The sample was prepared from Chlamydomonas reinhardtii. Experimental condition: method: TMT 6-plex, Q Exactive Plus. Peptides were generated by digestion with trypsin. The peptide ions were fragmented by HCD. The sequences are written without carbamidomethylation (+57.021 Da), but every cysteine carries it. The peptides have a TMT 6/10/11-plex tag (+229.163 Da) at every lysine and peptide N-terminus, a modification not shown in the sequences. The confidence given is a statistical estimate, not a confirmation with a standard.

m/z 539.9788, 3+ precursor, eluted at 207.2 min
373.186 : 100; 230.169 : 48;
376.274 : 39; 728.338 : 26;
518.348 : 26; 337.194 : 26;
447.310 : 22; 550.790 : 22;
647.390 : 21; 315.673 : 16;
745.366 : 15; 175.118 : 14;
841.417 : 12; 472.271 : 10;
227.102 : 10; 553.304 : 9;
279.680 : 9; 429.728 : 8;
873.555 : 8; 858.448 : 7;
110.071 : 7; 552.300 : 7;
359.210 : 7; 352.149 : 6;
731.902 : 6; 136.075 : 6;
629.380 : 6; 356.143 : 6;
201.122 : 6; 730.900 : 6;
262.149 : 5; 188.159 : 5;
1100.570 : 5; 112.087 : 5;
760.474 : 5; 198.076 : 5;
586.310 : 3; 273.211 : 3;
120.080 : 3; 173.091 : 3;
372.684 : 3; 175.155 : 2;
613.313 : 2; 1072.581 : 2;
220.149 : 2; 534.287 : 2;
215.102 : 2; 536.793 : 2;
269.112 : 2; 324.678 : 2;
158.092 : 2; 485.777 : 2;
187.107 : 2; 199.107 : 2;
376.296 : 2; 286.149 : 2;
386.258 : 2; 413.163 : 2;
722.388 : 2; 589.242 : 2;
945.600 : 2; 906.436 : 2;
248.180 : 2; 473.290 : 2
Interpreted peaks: 112.087: R-NH3 immonium; 230.169: tag ion; 315.673: b3++; 359.210: b1; 373.186: b4++; 376.274: y1; 429.728: b5++; 447.310: y2; 518.348: y3; 550.790: b7++; 586.310: b8++; 613.313: b3-NH3; 629.380: y4-H2O; 647.390: y4; 728.338: b4-NH3; 745.366: b4; 760.474: y5; 841.417: b5-NH3; 858.448: b5; 873.555: y6; 1072.581: a7; 1100.570: b7
Candidates, best first:
* ERDDLIEAAK, probability 99%
Modifications: only the fixed ones
Formula: C64[13C]8H122N16[15N]2O23
Theoretical neutral mass: 1616.9139 Da
Error: +0.4 ppm
Intensity explained: 68%
Bond coverage: 8 of 9
Neutral mass: 1616.915 Da
Order not shown by the fragments: R2-D3